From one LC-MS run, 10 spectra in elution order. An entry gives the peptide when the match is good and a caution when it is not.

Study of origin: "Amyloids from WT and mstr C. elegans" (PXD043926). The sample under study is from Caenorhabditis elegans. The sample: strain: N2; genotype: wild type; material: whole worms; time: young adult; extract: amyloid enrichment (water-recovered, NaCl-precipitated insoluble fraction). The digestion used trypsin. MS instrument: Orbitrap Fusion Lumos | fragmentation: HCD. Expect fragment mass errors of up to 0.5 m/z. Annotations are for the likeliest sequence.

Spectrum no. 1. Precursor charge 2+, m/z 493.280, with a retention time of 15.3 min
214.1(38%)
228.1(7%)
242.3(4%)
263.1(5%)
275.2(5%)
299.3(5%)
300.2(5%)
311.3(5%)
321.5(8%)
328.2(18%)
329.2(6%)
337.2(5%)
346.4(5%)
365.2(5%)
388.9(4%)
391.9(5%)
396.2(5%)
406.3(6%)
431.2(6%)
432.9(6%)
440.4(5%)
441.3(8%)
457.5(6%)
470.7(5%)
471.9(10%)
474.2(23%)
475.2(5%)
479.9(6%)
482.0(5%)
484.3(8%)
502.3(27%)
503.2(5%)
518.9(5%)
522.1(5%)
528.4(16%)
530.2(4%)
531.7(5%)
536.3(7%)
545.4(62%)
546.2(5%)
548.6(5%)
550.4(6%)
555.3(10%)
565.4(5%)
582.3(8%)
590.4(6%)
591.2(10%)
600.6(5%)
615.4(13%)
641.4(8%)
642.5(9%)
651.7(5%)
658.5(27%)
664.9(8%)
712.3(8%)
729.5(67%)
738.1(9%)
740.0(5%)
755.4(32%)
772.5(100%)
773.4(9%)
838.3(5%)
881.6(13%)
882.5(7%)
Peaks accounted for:
| m/z | ion |
|---|---|
| 214.1 | b2 |
| 311.3 | b3-NH3 |
| 328.2 | b3 |
| 441.3 | b4 |
| 474.2 | y3 |
| 475.2 | y3 isotope |
| 484.3 | prec-H2O 2+ |
| 528.4 | y4-NH3 |
| 545.4 | y4 |
| 546.2 | y4 isotope |
| 641.4 | y5-NH3 |
| 658.5 | y5 |
| 772.5 | y6 |
| 773.4 | y6 isotope |
Potential peptides:
1. NVNIAQK[+43.0058]R	90%

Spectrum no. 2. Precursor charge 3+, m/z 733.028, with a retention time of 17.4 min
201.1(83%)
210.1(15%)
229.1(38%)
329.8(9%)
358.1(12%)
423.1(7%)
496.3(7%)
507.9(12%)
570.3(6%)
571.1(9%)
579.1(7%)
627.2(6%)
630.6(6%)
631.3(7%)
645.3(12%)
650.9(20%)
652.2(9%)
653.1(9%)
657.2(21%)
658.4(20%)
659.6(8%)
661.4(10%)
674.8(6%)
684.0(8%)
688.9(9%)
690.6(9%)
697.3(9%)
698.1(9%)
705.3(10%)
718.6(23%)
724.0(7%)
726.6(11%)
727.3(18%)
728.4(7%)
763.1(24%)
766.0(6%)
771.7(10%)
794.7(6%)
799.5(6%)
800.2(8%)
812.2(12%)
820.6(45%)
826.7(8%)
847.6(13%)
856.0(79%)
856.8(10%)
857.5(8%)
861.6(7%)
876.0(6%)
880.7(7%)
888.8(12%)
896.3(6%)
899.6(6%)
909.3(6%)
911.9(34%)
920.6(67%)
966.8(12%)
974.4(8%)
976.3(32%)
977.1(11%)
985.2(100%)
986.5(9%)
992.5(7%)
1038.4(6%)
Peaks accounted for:
| m/z | ion |
|---|---|
| 201.1 | a2 |
| 229.1 | b2 |
| 329.8 | y6 2+ |
| 358.1 | b3 |
| 507.9 | y9 2+ |
| 571.1 | y15 3+ |
| 657.2 | y17 3+ |
| 698.1 | y12 2+ |
| 727.3 | prec-H2O 3+ |
| 771.7 | y7 |
| 820.6 | y14 2+ |
| 856.0 | y15 2+ |
| 899.6 | y8 |
| 920.6 | y16 2+ |
| 985.2 | y17 2+ |
Potential peptides:
1. DLEEANMNHEN[+0.9840]QLGGLRKK	45%
2. DLEEAN[+0.9840]MNHENQLGGLRKK	35%
3. DLEEANMN[+0.9840]HENQLGGLRKK	10%
The doubt is over which residue is modified.

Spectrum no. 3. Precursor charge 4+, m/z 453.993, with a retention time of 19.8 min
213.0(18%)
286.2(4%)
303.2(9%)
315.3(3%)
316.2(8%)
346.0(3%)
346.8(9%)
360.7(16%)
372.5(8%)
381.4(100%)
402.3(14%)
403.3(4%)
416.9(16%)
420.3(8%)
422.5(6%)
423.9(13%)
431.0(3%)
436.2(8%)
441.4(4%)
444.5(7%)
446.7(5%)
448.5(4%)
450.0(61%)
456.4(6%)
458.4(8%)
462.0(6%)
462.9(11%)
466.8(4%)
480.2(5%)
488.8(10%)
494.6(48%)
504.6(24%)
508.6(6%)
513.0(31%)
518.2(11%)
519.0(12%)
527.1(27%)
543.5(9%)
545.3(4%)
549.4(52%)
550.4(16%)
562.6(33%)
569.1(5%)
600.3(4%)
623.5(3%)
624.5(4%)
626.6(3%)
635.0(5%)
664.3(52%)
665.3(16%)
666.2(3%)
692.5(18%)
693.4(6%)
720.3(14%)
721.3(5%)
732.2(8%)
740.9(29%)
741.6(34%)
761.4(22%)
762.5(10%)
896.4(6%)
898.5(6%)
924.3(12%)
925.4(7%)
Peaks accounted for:
| m/z | ion |
|---|---|
| 286.2 | y2-NH3 |
| 303.2 | y2 |
| 315.3 | b3-H2O |
| 316.2 | b3-NH3 |
| 381.4 | y6 2+ |
| 402.3 | y3 |
| 403.3 | y3 isotope |
| 423.9 | y10 3+ |
| 458.4 | b8 2+ |
| 494.6 | y12 3+ |
| 504.6 | b13 3+ |
| 527.1 | b9 2+ |
| 543.5 | y13 3+ |
| 545.3 | b5 |
| 549.4 | y4 |
| 550.4 | y4 isotope |
| 562.6 | y14 3+ |
| 635.0 | y10 2+ |
| 664.3 | y5 |
| 665.3 | y5 isotope |
| 692.5 | y11 2+ |
| 740.9 | y12 2+ |
| 761.4 | y6 |
| 762.5 | y6 isotope |
| 898.5 | y7 |
Potential peptides:
1. KGFPN[+0.9840]RTLHPDFVQR	95%

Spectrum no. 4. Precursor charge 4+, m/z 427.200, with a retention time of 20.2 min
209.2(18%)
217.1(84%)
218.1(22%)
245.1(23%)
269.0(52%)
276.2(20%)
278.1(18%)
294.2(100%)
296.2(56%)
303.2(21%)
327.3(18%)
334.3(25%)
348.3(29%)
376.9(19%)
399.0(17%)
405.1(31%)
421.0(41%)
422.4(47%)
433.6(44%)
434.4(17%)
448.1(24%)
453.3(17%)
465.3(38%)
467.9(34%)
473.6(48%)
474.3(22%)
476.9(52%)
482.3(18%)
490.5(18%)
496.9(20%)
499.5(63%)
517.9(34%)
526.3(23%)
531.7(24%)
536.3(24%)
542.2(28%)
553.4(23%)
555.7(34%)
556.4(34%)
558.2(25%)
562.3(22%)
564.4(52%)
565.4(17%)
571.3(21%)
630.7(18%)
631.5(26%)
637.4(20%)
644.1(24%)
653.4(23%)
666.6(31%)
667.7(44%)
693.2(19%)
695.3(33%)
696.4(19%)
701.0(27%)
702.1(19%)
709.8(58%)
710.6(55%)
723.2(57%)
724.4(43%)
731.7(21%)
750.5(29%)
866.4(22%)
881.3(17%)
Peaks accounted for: no assignments
Potential peptides: none found

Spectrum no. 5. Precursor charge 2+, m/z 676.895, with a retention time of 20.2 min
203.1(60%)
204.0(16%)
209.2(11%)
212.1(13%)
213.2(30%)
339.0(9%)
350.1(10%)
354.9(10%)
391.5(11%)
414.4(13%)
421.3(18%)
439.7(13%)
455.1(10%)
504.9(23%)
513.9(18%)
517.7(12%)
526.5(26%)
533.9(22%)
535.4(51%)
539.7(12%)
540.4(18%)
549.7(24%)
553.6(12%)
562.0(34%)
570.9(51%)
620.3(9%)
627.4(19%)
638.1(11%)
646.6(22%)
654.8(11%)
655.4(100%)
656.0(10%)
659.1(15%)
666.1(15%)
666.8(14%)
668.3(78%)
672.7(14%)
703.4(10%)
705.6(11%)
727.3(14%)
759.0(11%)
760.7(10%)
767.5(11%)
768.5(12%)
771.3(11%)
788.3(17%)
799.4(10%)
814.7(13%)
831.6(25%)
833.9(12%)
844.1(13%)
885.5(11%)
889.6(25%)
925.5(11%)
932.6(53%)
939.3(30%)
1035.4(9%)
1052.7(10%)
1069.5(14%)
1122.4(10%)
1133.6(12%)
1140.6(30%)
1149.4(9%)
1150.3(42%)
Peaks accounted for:
| m/z | ion |
|---|---|
| 213.2 | b2 |
| 421.3 | b4 |
| 535.4 | y8 2+ |
| 562.0 | y9-H2O 2+ |
| 570.9 | y9 2+ |
| 627.4 | y10 2+ |
| 668.3 | prec-H2O 2+ |
| 703.4 | y5 |
| 831.6 | y6 |
| 932.6 | y7 |
| 1069.5 | y8 |
| 1140.6 | y9 |
Potential peptides:
1. VIAHTQMK[+43.0058]ILR	80%

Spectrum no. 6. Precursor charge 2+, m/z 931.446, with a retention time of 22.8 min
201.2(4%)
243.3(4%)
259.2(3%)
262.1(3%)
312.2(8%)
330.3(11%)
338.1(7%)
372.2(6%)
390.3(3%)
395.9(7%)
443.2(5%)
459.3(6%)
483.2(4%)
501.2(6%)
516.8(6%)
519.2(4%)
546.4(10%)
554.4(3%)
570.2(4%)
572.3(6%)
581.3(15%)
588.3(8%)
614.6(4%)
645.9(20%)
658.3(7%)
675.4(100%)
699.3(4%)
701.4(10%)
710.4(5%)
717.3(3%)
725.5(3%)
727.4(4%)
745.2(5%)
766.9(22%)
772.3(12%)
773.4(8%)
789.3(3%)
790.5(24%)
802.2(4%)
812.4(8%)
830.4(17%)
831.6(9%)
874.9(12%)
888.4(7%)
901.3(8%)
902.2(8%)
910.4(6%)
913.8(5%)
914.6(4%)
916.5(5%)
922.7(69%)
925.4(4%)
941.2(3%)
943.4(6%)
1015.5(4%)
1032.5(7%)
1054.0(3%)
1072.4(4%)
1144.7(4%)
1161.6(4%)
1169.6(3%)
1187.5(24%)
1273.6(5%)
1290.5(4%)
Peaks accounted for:
| m/z | ion |
|---|---|
| 201.2 | b2 |
| 262.1 | y2 |
| 312.2 | b3-H2O |
| 330.3 | b3 |
| 372.2 | y3-H2O |
| 390.3 | y3 |
| 443.2 | b4 |
| 516.8 | y8 2+ |
| 546.4 | y4 |
| 554.4 | b5-H2O |
| 572.3 | b5 |
| 581.3 | y9 2+ |
| 645.9 | y10 2+ |
| 658.3 | y5-NH3 |
| 675.4 | y5 |
| 701.4 | b6 |
| 710.4 | y11 2+ |
| 766.9 | y12 2+ |
| 790.5 | y6 |
| 812.4 | b7-H2O |
| 830.4 | b7 |
| 874.9 | y14 2+ |
| 922.7 | prec-H2O 2+ |
| 925.4 | b8-H2O |
| 943.4 | b8 |
| 1015.5 | y8-NH3 |
| 1032.5 | y8 |
| 1161.6 | y9 |
| 1169.6 | b10-H2O |
| 1187.5 | b10 |
| 1273.6 | y10-NH3 |
Potential peptides:
1. ISELEEELEN[+0.9840]ERQSR	99%

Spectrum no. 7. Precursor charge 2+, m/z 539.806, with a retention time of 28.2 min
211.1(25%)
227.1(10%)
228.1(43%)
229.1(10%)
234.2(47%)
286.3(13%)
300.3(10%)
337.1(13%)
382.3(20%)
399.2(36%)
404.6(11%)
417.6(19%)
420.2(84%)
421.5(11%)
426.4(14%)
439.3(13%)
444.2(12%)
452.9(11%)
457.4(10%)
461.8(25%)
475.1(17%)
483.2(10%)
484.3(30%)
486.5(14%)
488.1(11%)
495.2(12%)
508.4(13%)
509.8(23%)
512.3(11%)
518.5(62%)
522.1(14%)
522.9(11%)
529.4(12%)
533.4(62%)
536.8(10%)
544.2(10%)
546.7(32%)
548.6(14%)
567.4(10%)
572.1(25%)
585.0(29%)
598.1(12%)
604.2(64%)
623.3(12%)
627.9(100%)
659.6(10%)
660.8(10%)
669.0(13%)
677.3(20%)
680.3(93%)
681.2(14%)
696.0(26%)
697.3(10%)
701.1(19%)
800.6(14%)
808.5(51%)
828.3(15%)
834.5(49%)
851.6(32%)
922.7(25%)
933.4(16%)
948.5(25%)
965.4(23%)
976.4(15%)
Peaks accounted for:
| m/z | ion |
|---|---|
| 211.1 | b2-NH3 |
| 228.1 | b2 |
| 234.2 | y2 |
| 382.3 | b3-NH3 |
| 399.2 | b3 |
| 420.2 | y3 |
| 426.4 | y6 2+ |
| 533.4 | y4 |
| 680.3 | y5 |
| 681.2 | y5 isotope |
| 851.6 | y6 |
| 948.5 | y7-NH3 |
| 965.4 | y7 |
Potential peptides:
1. LNK[+43.0058]FIWSK	90%

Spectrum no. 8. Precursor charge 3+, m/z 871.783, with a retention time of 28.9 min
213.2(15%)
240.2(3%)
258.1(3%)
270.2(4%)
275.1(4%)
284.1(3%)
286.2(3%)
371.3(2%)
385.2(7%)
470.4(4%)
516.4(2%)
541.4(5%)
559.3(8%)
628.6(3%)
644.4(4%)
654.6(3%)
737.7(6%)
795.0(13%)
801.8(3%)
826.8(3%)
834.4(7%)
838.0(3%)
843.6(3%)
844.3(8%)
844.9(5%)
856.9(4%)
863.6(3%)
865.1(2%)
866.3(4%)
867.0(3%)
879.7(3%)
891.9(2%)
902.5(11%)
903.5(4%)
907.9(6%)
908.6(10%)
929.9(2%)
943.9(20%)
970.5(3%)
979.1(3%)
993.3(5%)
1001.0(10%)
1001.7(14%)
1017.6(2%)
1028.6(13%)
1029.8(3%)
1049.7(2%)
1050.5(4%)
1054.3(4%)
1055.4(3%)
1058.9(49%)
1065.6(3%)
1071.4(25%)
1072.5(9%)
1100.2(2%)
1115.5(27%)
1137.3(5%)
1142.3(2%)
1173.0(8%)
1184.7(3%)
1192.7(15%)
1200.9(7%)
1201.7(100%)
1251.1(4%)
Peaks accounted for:
| m/z | ion |
|---|---|
| 213.2 | b2 |
| 270.2 | b3 |
| 275.1 | y2 |
| 385.2 | b4 |
| 844.3 | y16 2+ |
| 902.5 | y9 |
| 903.5 | y9 isotope |
| 943.9 | y18 2+ |
| 1001.0 | y19 2+ |
| 1017.6 | y10 |
| 1058.9 | y20 2+ |
| 1071.4 | y11-NH3 |
| 1072.5 | y11-NH3 isotope |
| 1115.5 | y21 2+ |
| 1173.0 | y22 2+ |
Potential peptides:
1. LVGDLDDAQVDVERAN[+0.9840]GVASALEKK	95%

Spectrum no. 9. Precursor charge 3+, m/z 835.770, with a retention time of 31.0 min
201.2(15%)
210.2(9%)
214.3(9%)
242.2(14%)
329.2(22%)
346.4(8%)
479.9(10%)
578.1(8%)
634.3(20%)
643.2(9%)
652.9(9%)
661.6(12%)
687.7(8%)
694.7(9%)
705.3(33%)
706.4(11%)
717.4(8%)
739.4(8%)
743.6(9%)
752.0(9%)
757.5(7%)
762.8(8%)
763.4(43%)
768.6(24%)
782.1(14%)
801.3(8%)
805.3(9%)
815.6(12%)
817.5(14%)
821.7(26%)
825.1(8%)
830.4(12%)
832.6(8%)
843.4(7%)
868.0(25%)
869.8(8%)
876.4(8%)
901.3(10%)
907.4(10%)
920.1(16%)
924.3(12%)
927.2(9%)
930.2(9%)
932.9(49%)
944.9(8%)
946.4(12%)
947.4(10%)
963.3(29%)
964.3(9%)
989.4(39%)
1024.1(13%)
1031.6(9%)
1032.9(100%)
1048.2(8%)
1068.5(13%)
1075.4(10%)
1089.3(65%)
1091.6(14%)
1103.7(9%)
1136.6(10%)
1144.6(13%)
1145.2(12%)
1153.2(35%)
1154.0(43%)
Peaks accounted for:
| m/z | ion |
|---|---|
| 479.9 | b8 2+ |
| 578.1 | b10-H2O 2+ |
| 634.3 | y5 |
| 705.3 | y6 |
| 706.4 | y6 isotope |
| 717.4 | b6 |
| 815.6 | b14 2+ |
| 876.4 | y7 |
| 901.3 | b15 2+ |
| 946.4 | y8-NH3 |
| 1032.9 | y17 2+ |
| 1091.6 | y9 |
Potential peptides:
1. LAKQFELQLTELQSK[+43.0058]ADEQSR	40%

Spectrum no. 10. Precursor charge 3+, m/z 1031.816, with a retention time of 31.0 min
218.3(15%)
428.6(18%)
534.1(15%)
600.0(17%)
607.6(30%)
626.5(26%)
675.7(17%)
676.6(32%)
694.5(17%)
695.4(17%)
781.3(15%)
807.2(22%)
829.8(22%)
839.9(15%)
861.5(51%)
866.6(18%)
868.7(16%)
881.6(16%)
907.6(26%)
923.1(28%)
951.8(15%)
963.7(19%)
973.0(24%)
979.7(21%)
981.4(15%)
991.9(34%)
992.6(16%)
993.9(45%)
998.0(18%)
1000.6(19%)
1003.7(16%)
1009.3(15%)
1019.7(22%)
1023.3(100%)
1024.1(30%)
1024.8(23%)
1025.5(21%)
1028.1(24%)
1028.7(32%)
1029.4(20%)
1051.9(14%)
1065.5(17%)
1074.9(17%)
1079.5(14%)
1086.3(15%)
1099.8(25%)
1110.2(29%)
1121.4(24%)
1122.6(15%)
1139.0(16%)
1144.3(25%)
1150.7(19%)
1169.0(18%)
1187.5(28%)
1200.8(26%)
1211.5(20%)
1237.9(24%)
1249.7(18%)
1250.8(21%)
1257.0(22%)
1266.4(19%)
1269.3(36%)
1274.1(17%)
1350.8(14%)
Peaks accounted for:
| m/z | ion |
|---|---|
| 218.3 | y2 |
| 607.6 | y5 |
| 626.5 | b9 2+ |
| 694.5 | y6 |
| 829.8 | b13 2+ or b22 3+ |
| 993.9 | y26 3+ |
| 1051.9 | y20 2+ |
| 1121.4 | y10 |
| 1122.6 | y10 isotope |
| 1211.5 | y22 2+ |
| 1249.7 | y12 |
| 1350.8 | b10 |
Potential peptides:
1. IKWEDYREMVYGSADGAGQELSPEYAK with an M+1 precursor	65%
2. IKWEDYREMVYGSADGAGQ[+0.9840]ELSPEYAK	5%
A deamidated peptide is hard to tell from a heavier isotope of the unmodified one.